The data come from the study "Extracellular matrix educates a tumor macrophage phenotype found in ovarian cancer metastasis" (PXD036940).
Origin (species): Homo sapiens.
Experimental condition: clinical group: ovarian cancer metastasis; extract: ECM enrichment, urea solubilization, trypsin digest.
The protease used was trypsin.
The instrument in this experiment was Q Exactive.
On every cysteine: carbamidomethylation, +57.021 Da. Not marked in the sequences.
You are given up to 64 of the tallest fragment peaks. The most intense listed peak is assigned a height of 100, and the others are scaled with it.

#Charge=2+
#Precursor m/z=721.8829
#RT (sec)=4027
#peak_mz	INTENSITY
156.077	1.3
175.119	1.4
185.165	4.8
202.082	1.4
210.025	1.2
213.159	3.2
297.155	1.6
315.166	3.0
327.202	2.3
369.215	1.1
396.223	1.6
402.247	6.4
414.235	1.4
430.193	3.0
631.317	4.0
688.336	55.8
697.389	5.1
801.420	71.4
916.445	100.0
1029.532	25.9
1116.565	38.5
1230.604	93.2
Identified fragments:
y8	916.445
y11	1230.604
y7	801.420
y6	688.336
y10	1116.565
y9	1029.532
y3	402.247
a2	185.165
y5	631.317
b2	213.159
NSLD internal	430.193
NSL internal	315.166
b3	327.202
b4-H2O	396.223
NSL-H2O internal	297.155
b4	414.235
y1	175.119
NS internal	202.082
Matches:
  LVNSLDIGNDNIR (very high)
Modifications: none | Molecular formula: C60H103N19O22 | Calculated monoisotopic mass: 1441.7525 Da | Precursor mass error: -0.9 ppm | Cleavages seen: 9 of 12 | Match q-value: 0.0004 | Source protein: Collagen alpha-3(VI) chain (COL6A3, P12111) | Protein positions: 665-677 | Measured neutral mass: 1441.751 Da | Cleavage: one end was not made by the enzyme | Order not fixed by the main ion series: L1-V2, N9-D10, N11-I12